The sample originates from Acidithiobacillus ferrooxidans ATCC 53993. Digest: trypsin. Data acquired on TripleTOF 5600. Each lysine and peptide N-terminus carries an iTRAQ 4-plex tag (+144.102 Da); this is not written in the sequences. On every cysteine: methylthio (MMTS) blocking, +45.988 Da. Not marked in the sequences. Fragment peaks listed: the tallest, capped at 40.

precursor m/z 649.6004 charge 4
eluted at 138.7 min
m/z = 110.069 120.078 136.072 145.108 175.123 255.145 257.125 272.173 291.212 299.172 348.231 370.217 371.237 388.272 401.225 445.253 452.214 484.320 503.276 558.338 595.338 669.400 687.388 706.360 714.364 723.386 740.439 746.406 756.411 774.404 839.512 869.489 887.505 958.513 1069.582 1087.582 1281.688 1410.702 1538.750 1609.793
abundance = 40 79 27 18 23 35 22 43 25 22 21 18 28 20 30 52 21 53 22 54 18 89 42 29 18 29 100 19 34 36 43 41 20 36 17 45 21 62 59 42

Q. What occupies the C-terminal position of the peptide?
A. That is arginine (R).

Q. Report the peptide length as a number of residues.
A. It contains 23 residues.

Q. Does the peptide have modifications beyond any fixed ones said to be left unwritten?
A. None.

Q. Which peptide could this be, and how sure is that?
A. QTAIESLAEHGEQAFVAGQLVPR
Posterior probability: 0.99

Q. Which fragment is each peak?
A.
740.439 → y(7)
669.400 → y(6)
120.078 → F immonium
1410.702 → b(12)
1538.750 → b(13)
558.338 → b(4)
484.320 → y(4)
445.253 → b(3)
1087.582 → b(9)
272.173 → y(2)
839.512 → y(8)
1609.793 → b(14)
687.388 → b(5)
869.489 → b(7)-H2O
110.069 → H immonium
774.404 → b(6)
255.145 → y(2)-NH3
756.411 → b(6)-H2O
371.237 → y(3)
257.125 → internal AGQ
299.172 → internal GQL
887.505 → b(7)
145.108 → intact tag
1069.582 → b(9)-H2O

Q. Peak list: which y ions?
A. y2, y3, y4, y6, y7 and y8.

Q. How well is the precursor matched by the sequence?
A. The m/z should be 649.5966 in theory, so the error is +5.8 ppm.